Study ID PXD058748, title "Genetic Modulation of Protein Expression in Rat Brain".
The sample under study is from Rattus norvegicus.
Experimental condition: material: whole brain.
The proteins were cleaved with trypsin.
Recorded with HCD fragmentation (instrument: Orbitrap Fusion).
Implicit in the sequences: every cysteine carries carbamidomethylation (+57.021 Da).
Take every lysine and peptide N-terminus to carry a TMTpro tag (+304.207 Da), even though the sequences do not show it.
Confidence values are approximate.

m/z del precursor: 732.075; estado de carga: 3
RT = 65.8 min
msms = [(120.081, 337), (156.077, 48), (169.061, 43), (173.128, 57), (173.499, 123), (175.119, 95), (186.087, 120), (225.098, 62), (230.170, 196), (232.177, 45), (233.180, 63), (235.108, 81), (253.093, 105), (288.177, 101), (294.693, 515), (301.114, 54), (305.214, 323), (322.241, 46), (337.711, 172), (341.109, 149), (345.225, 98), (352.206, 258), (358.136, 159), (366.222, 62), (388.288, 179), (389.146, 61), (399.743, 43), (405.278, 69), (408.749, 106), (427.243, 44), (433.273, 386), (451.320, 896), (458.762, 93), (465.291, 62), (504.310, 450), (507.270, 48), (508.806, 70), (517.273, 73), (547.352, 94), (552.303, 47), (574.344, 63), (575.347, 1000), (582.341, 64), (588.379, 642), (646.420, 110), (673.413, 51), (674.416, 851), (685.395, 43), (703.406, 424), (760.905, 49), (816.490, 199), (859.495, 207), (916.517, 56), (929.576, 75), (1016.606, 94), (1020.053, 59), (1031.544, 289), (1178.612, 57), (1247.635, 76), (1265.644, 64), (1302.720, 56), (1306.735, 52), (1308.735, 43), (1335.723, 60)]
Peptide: QAAVGQGDFSLLDHK (prob. 99%)
Modified residues: only the fixed ones
Chemical formula: C85[13C]14H158N22[15N]4O29
Calculated monoisotopic mass: 2193.2039 Da
Explained intensity: 80%
Bond coverage: 13 of 14
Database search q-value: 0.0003
Source protein: Thymidine phosphorylase (Sco2, A0A8I5ZWG1)
Organism: Rattus norvegicus
Precursor neutral mass: 2193.203 Da
Order not fixed by the main ion series: G5-Q6
Interpreted peaks: b3 575.347, y1 451.320, b4 674.416, y2 588.379, y2++ 294.693, b2 504.310, y3 703.406, b1 433.273, immonium F 120.081, intact tag 305.214, b8 1031.544, y3++ 352.206, b6 859.495, y4 816.490, GQGD internal 358.136, GQ internal 186.087, a4 646.420, y4++ 408.749, DH internal 253.093, a3 547.352, y6 1016.606, FS internal 235.108, b10-H2O 1247.635, y5 929.576, y6++ 508.806, a1 405.278, y7++ 582.341, b10 1265.644, DH-CO internal 225.098, y5++ 465.291, y9 1335.723, b9 1178.612, b7 916.517, QGD internal 301.114, y11++ 760.905, y4-H2O++ 399.743, y3-H2O 685.395